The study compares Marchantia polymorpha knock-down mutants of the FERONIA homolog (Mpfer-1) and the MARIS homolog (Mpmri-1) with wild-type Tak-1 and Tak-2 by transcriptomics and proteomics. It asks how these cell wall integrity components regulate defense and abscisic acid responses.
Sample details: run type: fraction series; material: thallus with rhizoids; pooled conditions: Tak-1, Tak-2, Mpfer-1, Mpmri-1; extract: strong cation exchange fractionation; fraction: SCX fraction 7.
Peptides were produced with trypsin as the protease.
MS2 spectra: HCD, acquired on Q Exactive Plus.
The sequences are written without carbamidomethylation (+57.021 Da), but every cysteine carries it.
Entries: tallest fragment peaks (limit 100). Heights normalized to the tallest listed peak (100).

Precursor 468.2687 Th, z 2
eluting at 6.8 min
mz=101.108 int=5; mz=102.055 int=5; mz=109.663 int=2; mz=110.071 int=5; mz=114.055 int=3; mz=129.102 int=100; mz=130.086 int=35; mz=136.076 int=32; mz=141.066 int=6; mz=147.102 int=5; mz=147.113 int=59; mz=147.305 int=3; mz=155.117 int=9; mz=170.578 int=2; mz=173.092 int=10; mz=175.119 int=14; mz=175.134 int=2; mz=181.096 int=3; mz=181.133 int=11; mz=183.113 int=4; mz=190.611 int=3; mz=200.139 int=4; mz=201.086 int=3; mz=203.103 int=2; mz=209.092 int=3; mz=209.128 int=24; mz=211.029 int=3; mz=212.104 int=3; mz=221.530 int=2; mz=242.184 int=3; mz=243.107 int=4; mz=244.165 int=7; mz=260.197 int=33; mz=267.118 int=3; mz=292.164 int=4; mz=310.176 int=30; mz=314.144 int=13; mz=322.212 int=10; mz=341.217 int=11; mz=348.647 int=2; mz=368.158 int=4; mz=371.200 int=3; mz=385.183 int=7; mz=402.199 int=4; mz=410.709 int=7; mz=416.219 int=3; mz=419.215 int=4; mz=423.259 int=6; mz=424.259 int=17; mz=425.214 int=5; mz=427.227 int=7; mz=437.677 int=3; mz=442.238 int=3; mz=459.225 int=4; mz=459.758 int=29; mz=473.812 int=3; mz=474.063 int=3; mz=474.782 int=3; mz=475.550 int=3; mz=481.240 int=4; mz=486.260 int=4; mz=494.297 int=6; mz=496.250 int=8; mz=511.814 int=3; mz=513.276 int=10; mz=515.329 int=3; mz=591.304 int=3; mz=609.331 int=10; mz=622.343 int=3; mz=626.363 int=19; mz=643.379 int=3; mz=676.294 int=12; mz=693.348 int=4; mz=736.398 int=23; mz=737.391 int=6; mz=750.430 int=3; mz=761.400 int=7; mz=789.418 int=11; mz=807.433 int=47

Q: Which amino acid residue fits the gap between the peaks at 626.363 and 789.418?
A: The gap amounts to 163.055; the matching residue is tyrosine (Y) at residue mass 163.063.

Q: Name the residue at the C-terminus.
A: Lysine, K.

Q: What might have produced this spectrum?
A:
1) KANQALYK - 99%

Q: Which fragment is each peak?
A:
- y1+, 147.113
- y2+, 310.176
- y3+, 423.259
- y4+, 494.297
- y6+, 736.398
- y7+, 807.433
- b2+, 200.139
- b4+, 442.238
- b5+, 513.276
- b6+, 626.363
- b7+, 789.418
- y1-H2O+, 129.102
- y1-NH3+, 130.086
- y2-H2O+, 292.164
- b2-NH3+, 183.113
- b4-NH3+, 425.214
- b5-NH3+, 496.250
- b6-NH3+, 609.331
- a1+, 101.108
- precursor-NH3++, 459.758
- internal NQ, 243.107
- internal ANQ, 314.144
- internal ANQA, 385.183
- internal NQAL, 427.227
- immonium Y, 136.076